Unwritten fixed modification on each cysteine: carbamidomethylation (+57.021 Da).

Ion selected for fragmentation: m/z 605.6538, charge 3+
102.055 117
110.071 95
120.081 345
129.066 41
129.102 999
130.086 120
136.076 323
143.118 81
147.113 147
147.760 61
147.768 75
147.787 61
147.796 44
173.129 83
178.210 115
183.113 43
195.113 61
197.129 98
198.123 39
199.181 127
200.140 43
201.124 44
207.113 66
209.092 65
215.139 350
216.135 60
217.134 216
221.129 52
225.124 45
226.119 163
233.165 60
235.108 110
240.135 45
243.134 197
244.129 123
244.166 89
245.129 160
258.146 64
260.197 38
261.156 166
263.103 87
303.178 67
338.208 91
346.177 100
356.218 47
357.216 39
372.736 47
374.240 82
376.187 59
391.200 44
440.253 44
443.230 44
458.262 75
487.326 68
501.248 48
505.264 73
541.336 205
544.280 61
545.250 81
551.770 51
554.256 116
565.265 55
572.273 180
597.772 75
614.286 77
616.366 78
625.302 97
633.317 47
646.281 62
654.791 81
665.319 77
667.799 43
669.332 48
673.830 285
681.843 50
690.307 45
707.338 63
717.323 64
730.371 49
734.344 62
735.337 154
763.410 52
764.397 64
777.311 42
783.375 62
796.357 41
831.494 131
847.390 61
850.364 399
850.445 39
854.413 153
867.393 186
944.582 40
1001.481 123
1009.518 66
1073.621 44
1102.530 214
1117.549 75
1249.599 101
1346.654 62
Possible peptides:
- EIILPFTFAN[Deamidated]SYN[Deamidated]RK, probability 0.90
Elemental formula: C85H127N19O25
Precursor error: +8.0 ppm
Explained intensity: 40%
Measured neutral mass: 1813.940 Da
Order not shown by the fragments: E1-I2, N10-R14
Peak assignments: 102.055 = a1, 120.081 = imm(F), 129.102 = y1-H2O, 130.086 = y1-NH3, 136.076 = imm(Y), 147.113 = y1, 215.139 = a2, 225.124 = b2-H2O, 243.134 = b2, 338.208 = b3-H2O, 346.177 = int. PFT, 356.218 = b3, 501.248 = y8²⁺, 551.770 = y9²⁺, 625.302 = y10²⁺, 665.319 = y11-NH3²⁺, 673.830 = y11²⁺, 730.371 = y12²⁺, 783.375 = y6, 854.413 = y7, 1001.481 = y8, 1102.530 = y9, 1249.599 = y10, 1346.654 = y11

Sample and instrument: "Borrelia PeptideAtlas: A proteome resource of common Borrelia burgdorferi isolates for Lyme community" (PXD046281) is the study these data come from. The sample derives from Borreliella burgdorferi. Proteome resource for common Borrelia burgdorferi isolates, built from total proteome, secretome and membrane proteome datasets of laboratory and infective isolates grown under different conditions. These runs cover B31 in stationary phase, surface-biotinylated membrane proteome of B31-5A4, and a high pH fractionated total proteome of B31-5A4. Conditions of this sample: run type: fraction series; strain: B31-5A4; extract: total proteome, high pH reversed-phase fractionation; fraction: fraction 7.